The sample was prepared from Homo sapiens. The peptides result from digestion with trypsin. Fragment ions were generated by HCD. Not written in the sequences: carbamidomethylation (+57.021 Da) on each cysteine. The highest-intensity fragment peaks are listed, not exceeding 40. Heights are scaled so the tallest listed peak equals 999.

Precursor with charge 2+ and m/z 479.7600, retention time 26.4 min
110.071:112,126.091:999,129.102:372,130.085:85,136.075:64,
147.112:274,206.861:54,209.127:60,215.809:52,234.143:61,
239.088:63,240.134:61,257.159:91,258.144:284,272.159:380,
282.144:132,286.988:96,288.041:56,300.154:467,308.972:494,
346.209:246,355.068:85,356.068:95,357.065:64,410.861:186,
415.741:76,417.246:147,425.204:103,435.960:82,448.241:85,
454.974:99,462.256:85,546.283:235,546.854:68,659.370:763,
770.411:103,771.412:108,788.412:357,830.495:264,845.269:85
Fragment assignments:
  147.112 y1
  346.209 y3
  417.246 y4
  209.127 y4++
  546.283 y5
  659.370 y6
  788.412 y7
  300.154 b2
  129.102 y1-H2O
  130.085 y1-NH3
  257.159 y2-H2O
  258.144 y2-NH3
  770.411 y7-H2O
  282.144 b2-H2O
  272.159 a2
Match: (+42.01)-KELEAAQK
Confidence in the match: 90%
Elemental formula: C41H71N11O15 | Monoisotopic mass: 957.5131 Da | Error: -8.0 ppm | Explained intensity: 53% | Bonds covered: 6 of 7 | Organism: Homo sapiens | Neutral mass: 957.505 Da | Order not fixed by the main ion series: A6-Q7